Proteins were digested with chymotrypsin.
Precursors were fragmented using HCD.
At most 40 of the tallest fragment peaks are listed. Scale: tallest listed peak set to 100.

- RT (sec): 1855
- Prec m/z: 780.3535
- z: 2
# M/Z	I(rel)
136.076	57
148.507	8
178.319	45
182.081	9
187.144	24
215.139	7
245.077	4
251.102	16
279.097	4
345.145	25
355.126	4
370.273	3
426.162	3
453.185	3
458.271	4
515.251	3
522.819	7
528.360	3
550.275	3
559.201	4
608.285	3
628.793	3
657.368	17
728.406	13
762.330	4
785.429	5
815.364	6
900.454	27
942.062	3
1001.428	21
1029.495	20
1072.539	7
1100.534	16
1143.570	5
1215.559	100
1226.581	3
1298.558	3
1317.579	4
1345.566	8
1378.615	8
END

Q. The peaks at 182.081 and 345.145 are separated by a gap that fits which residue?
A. That is a gap of 163.064, so it matches tyrosine (Y) (residue mass 163.063).

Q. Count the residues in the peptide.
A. A total of 14 residues.

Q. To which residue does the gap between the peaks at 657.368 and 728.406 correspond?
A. The difference is 71.038, which corresponds to alanine (A), residue mass 71.037.

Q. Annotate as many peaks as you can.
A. 182.081 (y1 +Y), 345.145 (y2 +Y), 1345.566 (y12), 215.139 (b2 +TI), 458.271 (b4 +SR), 657.368 (b6 +AQ), 728.406 (b7 +A), 785.429 (b8 +G), 900.454 (b9 +D), 1029.495 (b10 +E), 515.251 (b10++), 1100.534 (b11 +A), 1215.559 (b12 +D), 608.285 (b12++), 1378.615 (b13 +Y), 187.144 (a2), 1072.539 (a11), 245.077 (int DE), 251.102 (int DY-CO), 279.097 (int DY), 136.076 (Y immonium)

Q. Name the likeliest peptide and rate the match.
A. {"TISRAQAGDEADYY": 0.99}